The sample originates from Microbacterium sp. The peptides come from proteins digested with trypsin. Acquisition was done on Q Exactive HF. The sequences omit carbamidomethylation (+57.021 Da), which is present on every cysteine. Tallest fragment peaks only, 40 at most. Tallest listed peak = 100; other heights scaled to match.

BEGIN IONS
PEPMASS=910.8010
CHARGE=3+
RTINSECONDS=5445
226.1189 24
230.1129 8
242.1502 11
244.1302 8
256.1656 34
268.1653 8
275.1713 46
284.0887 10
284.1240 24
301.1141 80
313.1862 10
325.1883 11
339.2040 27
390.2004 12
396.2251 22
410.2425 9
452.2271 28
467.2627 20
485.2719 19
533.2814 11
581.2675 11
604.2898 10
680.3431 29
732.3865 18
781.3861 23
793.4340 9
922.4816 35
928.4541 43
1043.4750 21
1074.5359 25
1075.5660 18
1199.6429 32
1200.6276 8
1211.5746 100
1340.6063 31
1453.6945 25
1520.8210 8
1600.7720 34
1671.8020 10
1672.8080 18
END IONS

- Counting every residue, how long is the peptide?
  Residues: 26.

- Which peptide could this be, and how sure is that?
  ALATAGIPLNHAFLEPADFTVEGGYR
ID confidence: 0.99
Close rivals: none close

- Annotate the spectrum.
  452.2271: y4, 581.2675: y5 +E, 680.3431: y6 +V, 781.3861: y7 +T, 928.4541: y8 +F, 1043.4750: y9 +D, 1211.5746: y11 +PA, 1340.6063: y12 +E, 1453.6945: y13 +L, 1600.7720: y14 +F, 1671.8020: y15 +A, 256.1656: b3 +ALA, 485.2719: b6 +TAG, 1075.5660: b21++, 339.2040: b4-H2O, 410.2425: b5-H2O, 467.2627: b6-H2O, 226.1189: int ATA-H2O, 230.1129: int TAG, 242.1502: int AGI, 244.1302: int ATA, 268.1653: int GIP, 284.1240: int PAD, 325.1883: int PLN, 390.2004: int FLE, 533.2814: int PLNHA, 1672.8080: y15 iso1

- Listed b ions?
  b3, b6 and b21.